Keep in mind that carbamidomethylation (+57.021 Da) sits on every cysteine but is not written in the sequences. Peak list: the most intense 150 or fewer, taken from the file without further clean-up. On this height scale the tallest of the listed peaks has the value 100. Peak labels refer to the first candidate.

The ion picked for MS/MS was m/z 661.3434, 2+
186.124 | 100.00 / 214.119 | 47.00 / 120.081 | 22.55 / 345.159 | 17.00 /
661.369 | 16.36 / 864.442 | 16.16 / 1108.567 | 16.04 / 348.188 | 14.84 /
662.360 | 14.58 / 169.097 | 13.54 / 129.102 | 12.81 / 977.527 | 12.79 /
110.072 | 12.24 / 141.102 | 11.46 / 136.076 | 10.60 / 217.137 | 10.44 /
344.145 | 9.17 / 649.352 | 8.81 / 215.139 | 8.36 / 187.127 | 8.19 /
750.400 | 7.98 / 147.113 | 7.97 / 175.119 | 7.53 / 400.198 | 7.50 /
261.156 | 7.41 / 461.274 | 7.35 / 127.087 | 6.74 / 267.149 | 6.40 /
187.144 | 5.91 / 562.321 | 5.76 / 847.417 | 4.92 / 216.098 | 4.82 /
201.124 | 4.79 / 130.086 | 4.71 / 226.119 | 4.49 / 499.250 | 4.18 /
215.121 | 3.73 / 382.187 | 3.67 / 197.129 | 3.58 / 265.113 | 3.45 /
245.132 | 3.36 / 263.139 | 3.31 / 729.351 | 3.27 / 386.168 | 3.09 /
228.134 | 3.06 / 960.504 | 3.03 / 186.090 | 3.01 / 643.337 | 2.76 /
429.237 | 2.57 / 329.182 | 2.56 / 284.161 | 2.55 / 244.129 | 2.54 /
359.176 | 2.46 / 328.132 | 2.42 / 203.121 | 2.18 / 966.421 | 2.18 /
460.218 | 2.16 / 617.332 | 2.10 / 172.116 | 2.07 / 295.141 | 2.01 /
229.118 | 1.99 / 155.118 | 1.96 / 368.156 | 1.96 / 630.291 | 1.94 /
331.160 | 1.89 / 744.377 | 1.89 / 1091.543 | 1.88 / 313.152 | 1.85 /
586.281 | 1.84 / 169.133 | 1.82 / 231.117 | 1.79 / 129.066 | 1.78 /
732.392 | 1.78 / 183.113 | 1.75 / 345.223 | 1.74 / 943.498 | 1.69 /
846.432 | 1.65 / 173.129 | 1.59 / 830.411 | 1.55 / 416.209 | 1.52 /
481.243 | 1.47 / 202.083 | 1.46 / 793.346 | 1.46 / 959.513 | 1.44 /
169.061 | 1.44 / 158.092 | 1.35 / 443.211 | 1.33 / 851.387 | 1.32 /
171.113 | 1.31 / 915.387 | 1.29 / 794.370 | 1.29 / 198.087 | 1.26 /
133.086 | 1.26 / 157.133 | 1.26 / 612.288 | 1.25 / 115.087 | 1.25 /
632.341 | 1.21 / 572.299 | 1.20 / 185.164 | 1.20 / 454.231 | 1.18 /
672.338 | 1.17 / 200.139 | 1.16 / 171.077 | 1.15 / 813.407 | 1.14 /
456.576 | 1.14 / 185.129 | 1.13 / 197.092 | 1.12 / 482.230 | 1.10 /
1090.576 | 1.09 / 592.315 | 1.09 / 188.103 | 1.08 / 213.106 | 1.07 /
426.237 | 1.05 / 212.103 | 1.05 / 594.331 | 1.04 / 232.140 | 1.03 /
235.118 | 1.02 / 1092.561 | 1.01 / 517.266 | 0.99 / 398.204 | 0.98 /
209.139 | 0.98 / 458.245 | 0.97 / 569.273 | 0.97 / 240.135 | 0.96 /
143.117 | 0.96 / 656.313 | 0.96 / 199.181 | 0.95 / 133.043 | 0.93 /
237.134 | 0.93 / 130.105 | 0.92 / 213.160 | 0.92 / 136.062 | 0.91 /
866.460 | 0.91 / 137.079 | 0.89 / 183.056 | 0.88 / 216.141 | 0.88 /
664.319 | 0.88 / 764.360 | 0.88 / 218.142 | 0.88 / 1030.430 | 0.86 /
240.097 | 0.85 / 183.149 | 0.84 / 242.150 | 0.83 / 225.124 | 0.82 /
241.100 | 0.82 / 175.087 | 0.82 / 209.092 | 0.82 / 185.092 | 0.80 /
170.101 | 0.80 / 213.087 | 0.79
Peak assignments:
- 147.113: y1 +K
- 261.156: y2 +N
- 348.188: y3 +S
- 461.274: y4 +L
- 562.321: y5 +T
- 649.352: y6 +S
- 750.400: y7 +T
- 864.442: y8 +N
- 977.527: y9 +L
- 1108.567: y10 +M
- 214.119: b2 +NV
- 345.159: b3 +M
- 458.245: b4 +L
- 129.102: y1-H2O
- 130.086: y1-NH3
- 244.129: y2-NH3
- 331.160: y3-NH3
- 732.392: y7-H2O
- 846.432: y8-H2O
- 847.417: y8-NH3
- 959.513: y9-H2O
- 960.504: y9-NH3
- 1091.543: y10-NH3
- 197.092: b2-NH3
- 328.132: b3-NH3
- 656.313: b6-NH3
- 186.124: a2
- 173.129: internal LS-CO
- 183.113: internal LS-H2O
- 187.144: internal TL-CO
- 188.103: internal NT-CO
- 197.129: internal TL-H2O
- 198.087: internal NT-H2O
- 200.139: internal LN-CO
- 201.124: internal LS
- 202.083: internal SN
- 203.121: internal VM-CO
- 215.139: internal TL
- 216.098: internal NT
- 217.137: internal ML-CO
- 228.134: internal LN
- 231.117: internal VM
- 245.132: internal ML
- 329.182: internal LNT
- 359.176: internal MLN
- 130.105: y1-H2O+i
- 187.127: a2+i
- 215.121: b2+i
- 216.141: internal TL+i
- 218.142: internal ML-CO+i
Top hit: NVMLNTSTLSNK, 99%
Mods: none; Monoisotopic mass: 1320.6708 Da; Share of listed intensity explained: 59%; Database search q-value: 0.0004; Precursor neutral mass: 1320.672 Da; Cleavage: one end was not made by the enzyme; Residues the ladder does not order: N1-V2

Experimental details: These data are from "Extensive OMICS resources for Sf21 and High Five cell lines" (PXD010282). Species listed for the study: Spodoptera frugiperda and Trichoplusia ni. Experimental condition: strain: Sf21; material: cells; extract: tryptic peptides, high pH reversed-phase prefractionated; method: MaxQuant Andromeda peak list, HCD FTMS. Peptides were produced with trypsin as the protease. Processing: isotope clusters collapsed and converted to charge 1; other peaks left as measured.